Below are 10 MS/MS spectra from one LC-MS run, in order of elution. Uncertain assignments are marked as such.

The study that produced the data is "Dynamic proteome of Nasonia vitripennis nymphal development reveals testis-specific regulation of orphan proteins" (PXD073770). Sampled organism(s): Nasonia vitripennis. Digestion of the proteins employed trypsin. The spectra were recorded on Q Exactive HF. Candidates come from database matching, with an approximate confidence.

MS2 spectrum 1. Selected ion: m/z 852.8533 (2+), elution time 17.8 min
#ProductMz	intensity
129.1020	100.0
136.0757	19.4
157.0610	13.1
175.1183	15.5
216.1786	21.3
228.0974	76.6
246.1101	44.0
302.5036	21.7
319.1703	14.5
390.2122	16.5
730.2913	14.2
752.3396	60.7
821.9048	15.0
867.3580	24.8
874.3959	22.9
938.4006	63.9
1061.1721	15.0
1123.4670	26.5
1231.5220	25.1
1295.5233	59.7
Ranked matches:
1) SSAYGDGQADGM[+15.9949]SAAGSR via the M+1 peak (99%)
Labelled peaks: [(228.0974, "b3-H2O"), (938.4006, "y10"), (752.3396, "y8"), (1295.5233, "y14"), (246.1101, "b3"), (1123.4670, "y12"), (1231.5220, "y14-CH4SO"), (867.3580, "y9"), (874.3959, "y10-CH4SO"), (136.0757, "immonium Y"), (390.2122, "y4"), (175.1183, "y1"), (319.1703, "y3"), (157.0610, "b2-H2O")]

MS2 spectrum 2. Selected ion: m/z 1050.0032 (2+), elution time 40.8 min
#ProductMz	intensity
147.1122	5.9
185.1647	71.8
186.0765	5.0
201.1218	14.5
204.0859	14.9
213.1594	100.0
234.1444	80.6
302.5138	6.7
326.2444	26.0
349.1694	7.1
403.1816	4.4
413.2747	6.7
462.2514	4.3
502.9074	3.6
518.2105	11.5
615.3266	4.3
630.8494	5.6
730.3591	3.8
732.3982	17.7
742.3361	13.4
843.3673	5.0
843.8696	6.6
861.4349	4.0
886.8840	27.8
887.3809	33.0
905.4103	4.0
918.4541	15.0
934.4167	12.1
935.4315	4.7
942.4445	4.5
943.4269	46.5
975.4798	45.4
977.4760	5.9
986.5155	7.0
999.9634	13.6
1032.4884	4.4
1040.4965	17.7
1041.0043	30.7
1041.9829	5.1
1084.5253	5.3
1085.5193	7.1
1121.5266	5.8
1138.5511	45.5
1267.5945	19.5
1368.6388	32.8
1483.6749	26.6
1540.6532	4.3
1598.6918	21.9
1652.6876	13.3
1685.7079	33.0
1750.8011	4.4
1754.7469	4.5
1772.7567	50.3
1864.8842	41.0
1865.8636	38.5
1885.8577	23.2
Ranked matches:
1) VILSSDDTEYGGENRIDSK via the M+1 peak (99%)
Labelled peaks: [(213.1594, "b2"), (234.1444, "y2"), (185.1647, "a2"), (1772.7567, "y16"), (943.4269, "y17++"), (1138.5511, "y10"), (975.4798, "y9"), (1864.8842, "b17"), (887.3809, "y16++ isotope"), (1685.7079, "y15"), (1368.6388, "y12"), (1041.0043, "p-NH3++"), (886.8840, "y16++"), (1483.6749, "y13"), (326.2444, "b3"), (1885.8577, "y17"), (1598.6918, "y14"), (1267.5945, "y11"), (732.3982, "y6"), (1040.4965, "p-H2O++"), (918.4541, "y8"), (201.1218, "int. LS"), (999.9634, "y18++"), (742.3361, "y13++"), (934.4167, "y17-H2O++"), (349.1694, "y3"), (413.2747, "b4"), (843.8696, "y15++ isotope"), (147.1122, "y1"), (1121.5266, "y10-NH3"), (843.3673, "y15++"), (942.4445, "b9-H2O"), (1754.7469, "y16-H2O"), (403.1816, "int. LSSD"), (615.3266, "b6"), (462.2514, "y4"), (861.4349, "y7"), (730.3591, "b7")]

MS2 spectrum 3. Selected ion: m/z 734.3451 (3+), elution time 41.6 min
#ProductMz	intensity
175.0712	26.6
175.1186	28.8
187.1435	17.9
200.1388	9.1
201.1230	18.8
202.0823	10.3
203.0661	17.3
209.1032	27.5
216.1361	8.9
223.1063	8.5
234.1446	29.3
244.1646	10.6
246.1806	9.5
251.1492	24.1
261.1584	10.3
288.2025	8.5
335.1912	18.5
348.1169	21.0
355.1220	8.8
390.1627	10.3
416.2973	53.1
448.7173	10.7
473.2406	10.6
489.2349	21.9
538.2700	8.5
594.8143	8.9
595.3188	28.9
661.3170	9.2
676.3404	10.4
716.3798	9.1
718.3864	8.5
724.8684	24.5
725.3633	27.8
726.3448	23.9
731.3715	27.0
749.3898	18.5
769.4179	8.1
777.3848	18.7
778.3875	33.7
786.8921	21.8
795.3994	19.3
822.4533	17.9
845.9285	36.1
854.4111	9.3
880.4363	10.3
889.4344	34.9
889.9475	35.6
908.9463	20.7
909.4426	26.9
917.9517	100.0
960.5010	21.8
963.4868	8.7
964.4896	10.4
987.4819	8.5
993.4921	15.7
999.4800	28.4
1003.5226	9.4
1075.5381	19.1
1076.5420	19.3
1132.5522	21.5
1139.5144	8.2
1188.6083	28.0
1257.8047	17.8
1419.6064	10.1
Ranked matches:
1) DSYGSTQC[+57.0215]IIDDDKADLRK via the M+1 peak (99%)
Labelled peaks: [(917.9517, "y16++"), (416.2973, "y3"), (845.9285, "y14++"), (889.4344, "y15++"), (595.3188, "y10++ isotope"), (999.4800, "y17++"), (1188.6083, "y10"), (731.3715, "y12++"), (909.4426, "y16-NH3++"), (175.0712, "a2"), (786.8921, "y13-NH3++"), (960.5010, "y8"), (348.1169, "b3-H2O"), (908.9463, "y16-H2O++"), (795.3994, "y13++"), (1076.5420, "y9 isotope"), (1075.5381, "y9"), (203.0661, "b2"), (880.4363, "y15-H2O++"), (200.1388, "y3-NH3++"), (594.8143, "y10++"), (538.2700, "y9++")]

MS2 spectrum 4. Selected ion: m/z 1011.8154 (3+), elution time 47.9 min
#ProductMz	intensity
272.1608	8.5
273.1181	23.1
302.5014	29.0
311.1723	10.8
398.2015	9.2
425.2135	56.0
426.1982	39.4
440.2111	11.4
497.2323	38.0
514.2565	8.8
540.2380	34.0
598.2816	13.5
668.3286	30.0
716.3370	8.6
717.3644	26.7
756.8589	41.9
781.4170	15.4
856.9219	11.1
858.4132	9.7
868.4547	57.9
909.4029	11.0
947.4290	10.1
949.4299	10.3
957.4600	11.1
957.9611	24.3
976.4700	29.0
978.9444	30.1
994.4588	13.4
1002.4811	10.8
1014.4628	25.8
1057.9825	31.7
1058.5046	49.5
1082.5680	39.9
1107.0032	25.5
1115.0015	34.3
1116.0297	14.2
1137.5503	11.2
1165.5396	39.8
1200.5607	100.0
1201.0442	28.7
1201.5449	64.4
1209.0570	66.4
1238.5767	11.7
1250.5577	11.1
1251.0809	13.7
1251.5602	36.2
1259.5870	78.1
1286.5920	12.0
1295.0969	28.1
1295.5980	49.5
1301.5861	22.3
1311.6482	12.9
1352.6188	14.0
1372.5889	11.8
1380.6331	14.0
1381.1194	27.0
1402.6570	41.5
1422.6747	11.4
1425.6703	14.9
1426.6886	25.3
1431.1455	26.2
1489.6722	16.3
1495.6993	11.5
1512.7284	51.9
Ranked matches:
1) GLTGNATSTNSNSNSISNNDTLSLKDSYR via the M+2 peak (98%)
Labelled peaks: [(1200.5607, "y22-NH3++"), (1259.5870, "y23++"), (1209.0570, "y22++"), (868.4547, "y7"), (425.2135, "y3"), (1512.7284, "y13"), (1295.5980, "b26-NH3++"), (756.8589, "y13++"), (1082.5680, "y9"), (1165.5396, "y21++"), (426.1982, "b5-NH3"), (497.2323, "b6-NH3"), (1115.0015, "y20++"), (540.2380, "y4"), (1057.9825, "y19++"), (668.3286, "y5"), (1295.0969, "y24++"), (1431.1455, "y27++"), (1014.4628, "y18++"), (957.9611, "y17++ isotope"), (273.1181, "int. TGN"), (1301.5861, "b14-H2O"), (781.4170, "y6"), (1425.6703, "y12"), (1380.6331, "y26++"), (1251.0809, "y23-NH3++"), (598.2816, "b7-NH3"), (1311.6482, "y11"), (1286.5920, "y24-NH3++"), (1495.6993, "y13-NH3"), (1422.6747, "y27-NH3++"), (1250.5577, "y23-H2O++"), (856.9219, "y15++"), (957.4600, "y17++"), (311.1723, "b4-H2O"), (514.2565, "b6"), (272.1608, "b3")]

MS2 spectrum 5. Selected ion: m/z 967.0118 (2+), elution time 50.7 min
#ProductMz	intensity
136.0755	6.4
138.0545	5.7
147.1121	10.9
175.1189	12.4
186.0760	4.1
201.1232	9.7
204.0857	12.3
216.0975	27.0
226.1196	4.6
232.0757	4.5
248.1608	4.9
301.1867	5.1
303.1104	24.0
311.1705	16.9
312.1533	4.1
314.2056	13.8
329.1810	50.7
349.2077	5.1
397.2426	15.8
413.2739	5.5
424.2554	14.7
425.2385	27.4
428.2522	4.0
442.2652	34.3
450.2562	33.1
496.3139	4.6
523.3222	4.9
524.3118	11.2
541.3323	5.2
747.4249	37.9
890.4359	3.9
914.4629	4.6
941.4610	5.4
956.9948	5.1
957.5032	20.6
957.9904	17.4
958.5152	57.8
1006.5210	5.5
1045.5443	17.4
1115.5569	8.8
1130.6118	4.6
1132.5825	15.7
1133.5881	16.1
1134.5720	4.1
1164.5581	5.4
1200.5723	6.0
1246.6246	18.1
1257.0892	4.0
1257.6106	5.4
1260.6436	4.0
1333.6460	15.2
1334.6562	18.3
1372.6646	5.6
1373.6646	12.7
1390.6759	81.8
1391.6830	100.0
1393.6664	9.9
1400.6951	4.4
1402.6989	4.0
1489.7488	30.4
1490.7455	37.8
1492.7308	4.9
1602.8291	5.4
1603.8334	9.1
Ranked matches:
1) QSLLVGSNSSPNPSITTTK via the M+2 peak (99%)
Labelled peaks: [(1391.6830, "y14 isotope"), (1390.6759, "y14"), (958.5152, "y9"), (329.1810, "b3"), (747.4249, "y7"), (1490.7455, "y15 isotope"), (442.2652, "b4"), (450.2562, "y4"), (1489.7488, "y15"), (425.2385, "b4-NH3"), (216.0975, "b2"), (957.5032, "p-NH3++"), (1334.6562, "y13 isotope"), (1246.6246, "y12"), (1045.5443, "y10"), (311.1705, "b3-H2O"), (1133.5881, "y11 isotope"), (1132.5825, "y11"), (1333.6460, "y13"), (424.2554, "b4-H2O"), (314.2056, "int. SLL"), (1373.6646, "y14-NH3"), (524.3118, "b5-NH3"), (147.1121, "y1"), (201.1232, "int. SL"), (1603.8334, "y16 isotope"), (1115.5569, "y11-NH3"), (1372.6646, "y14-H2O"), (413.2739, "int. SLLV"), (1602.8291, "y16"), (541.3323, "b5"), (956.9948, "p-H2O++"), (301.1867, "a3"), (349.2077, "y3"), (248.1608, "y2"), (523.3222, "b5-H2O"), (312.1533, "b3-NH3")]

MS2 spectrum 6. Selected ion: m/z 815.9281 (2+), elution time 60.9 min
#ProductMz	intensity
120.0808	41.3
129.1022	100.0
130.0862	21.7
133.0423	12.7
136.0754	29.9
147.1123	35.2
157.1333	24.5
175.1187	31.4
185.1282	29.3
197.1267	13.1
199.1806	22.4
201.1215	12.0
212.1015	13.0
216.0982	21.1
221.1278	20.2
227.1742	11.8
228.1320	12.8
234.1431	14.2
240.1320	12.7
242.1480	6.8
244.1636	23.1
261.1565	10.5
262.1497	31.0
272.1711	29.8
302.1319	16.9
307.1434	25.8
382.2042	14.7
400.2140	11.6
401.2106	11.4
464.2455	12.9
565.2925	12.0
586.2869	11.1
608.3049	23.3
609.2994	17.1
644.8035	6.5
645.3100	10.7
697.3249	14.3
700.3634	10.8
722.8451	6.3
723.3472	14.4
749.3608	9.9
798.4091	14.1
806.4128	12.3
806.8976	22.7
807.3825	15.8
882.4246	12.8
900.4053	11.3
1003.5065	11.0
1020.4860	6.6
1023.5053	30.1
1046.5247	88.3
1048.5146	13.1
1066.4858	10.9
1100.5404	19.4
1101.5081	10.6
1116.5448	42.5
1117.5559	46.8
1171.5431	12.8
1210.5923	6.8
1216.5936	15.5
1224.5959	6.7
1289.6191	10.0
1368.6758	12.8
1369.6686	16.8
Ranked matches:
1) ALTNLPHTDFVLC[+57.0215]K via the M+2 peak (75%)
Labelled peaks: [(129.1022, "y1-H2O"), (1117.5559, "y9 isotope"), (1116.5448, "y9"), (120.0808, "immonium F"), (147.1123, "y1"), (185.1282, "b2"), (307.1434, "y2"), (157.1333, "a2"), (130.0862, "y1-NH3"), (382.2042, "b4-H2O"), (697.3249, "int. PHTDFV"), (882.4246, "y7"), (133.0423, "immonium C(cam)"), (806.4128, "p-NH3++"), (400.2140, "b4")]

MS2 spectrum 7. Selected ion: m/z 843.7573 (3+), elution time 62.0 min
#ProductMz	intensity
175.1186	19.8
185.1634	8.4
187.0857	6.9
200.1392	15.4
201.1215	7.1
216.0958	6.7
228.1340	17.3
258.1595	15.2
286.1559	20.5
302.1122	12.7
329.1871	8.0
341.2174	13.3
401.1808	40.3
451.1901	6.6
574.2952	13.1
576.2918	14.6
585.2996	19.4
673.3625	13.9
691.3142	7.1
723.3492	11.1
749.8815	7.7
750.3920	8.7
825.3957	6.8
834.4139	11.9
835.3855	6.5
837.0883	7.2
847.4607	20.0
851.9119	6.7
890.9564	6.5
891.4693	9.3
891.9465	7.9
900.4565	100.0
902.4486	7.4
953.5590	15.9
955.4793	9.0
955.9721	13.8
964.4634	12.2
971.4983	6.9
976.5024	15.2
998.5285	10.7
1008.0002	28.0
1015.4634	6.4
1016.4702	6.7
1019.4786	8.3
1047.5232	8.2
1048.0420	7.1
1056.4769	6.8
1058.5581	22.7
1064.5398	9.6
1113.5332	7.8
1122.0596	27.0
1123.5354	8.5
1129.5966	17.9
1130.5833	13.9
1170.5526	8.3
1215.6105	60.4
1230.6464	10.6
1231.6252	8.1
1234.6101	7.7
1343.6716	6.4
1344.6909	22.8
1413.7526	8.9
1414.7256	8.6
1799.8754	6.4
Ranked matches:
1) VWDISQPGGSSAKPVSQLDC[+57.0215]LQR via the M+1 peak (99%)
Labelled peaks: [(900.4565, "y17++"), (1215.6105, "y10"), (401.1808, "b3"), (1008.0002, "y19++"), (1122.0596, "y21++"), (286.1559, "b2"), (175.1186, "y1"), (200.1392, "int. AK"), (258.1595, "a2"), (576.2918, "y4"), (955.9721, "y18-NH3++"), (302.1122, "int. WD"), (1064.5398, "y20++"), (955.4793, "y18-H2O++"), (1414.7256, "y12"), (1019.4786, "y8"), (891.9465, "y17-NH3++"), (1113.5332, "b21++"), (201.1215, "int. IS"), (691.3142, "y5"), (216.0958, "int. SQ"), (1799.8754, "y17")]

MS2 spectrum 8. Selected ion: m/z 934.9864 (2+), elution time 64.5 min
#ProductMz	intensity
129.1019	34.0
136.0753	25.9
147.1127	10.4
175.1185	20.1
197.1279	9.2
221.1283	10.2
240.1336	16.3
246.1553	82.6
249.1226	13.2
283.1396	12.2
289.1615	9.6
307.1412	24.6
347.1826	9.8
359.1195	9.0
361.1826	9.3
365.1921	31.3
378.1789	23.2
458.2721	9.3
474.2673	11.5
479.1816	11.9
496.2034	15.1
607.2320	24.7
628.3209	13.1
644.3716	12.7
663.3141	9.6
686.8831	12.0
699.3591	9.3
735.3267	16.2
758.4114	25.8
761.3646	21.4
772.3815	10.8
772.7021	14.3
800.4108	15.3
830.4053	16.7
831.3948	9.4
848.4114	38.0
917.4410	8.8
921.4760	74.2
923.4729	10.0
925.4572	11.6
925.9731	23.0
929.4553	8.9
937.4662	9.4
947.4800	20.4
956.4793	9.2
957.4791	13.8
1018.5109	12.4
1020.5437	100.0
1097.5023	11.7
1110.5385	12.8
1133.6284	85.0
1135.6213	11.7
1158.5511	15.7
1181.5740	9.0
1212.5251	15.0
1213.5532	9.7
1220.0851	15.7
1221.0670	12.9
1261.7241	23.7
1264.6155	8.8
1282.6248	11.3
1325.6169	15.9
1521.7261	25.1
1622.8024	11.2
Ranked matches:
1) FTDDQKIVYNAVLDAR via the M+1 peak (99%)
Labelled peaks: [(1020.5437, "y9"), (1133.6284, "y10"), (246.1553, "y2"), (921.4760, "y8"), (848.4114, "b7"), (136.0753, "immonium Y"), (758.4114, "y7"), (607.2320, "b5"), (1261.7241, "y11"), (925.9731, "p-NH3++"), (947.4800, "b8"), (175.1185, "y1"), (830.4053, "b7-H2O"), (735.3267, "b6"), (249.1226, "b2"), (1110.5385, "b9"), (644.3716, "y6"), (686.8831, "y12-NH3++"), (474.2673, "y4"), (1622.8024, "b14"), (221.1283, "a2"), (361.1826, "y3"), (359.1195, "int. DDQ")]

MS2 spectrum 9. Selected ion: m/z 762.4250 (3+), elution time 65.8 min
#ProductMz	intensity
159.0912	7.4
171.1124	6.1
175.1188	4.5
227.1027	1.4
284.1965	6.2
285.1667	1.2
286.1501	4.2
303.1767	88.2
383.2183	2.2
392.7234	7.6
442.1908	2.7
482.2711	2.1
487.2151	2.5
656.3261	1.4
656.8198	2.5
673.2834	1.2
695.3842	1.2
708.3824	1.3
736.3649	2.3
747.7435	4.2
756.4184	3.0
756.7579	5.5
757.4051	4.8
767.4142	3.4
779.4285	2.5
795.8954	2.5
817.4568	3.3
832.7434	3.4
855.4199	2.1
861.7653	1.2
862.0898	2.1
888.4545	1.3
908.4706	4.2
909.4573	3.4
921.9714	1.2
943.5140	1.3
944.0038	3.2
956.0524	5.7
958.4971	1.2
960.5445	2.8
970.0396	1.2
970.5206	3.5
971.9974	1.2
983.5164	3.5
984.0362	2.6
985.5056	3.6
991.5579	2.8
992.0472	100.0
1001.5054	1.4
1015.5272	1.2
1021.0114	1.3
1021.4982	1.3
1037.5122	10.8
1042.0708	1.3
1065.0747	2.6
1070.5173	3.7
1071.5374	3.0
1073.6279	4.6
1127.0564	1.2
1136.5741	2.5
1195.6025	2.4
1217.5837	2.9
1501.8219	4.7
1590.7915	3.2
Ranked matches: unknown

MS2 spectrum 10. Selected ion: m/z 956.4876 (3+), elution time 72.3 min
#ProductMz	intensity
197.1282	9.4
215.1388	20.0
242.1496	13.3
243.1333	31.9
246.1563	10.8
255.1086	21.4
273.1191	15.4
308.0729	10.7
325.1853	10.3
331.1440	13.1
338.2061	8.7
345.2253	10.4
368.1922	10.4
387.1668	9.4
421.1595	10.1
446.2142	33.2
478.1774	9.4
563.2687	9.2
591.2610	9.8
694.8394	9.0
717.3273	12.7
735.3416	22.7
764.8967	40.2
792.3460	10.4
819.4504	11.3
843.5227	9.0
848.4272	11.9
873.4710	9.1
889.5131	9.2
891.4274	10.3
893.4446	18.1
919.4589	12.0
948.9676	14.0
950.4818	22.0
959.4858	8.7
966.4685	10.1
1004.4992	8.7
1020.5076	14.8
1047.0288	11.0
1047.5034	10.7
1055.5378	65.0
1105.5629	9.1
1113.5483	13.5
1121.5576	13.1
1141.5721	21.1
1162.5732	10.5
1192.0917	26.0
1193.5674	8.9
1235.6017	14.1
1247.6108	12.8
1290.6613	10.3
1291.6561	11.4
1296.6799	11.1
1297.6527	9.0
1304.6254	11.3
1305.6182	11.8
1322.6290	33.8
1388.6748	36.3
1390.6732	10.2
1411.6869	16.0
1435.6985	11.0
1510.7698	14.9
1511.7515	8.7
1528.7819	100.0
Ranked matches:
1) ELLQTGDPVQFQVDSDNHATNIVAVR via the M+1 peak (90%)
Labelled peaks: [(1055.5378, "y19++"), (243.1333, "b2"), (1192.0917, "y22++"), (950.4818, "p-NH3+++"), (1141.5721, "y21++"), (215.1388, "a2"), (893.4446, "y16++"), (1411.6869, "y13"), (1510.7698, "y14"), (948.9676, "y17-NH3++"), (1247.6108, "y23-NH3++"), (1296.6799, "y12"), (1047.0288, "y19-NH3++"), (345.2253, "y3"), (325.1853, "int. PVQ"), (338.2061, "b3-H2O")]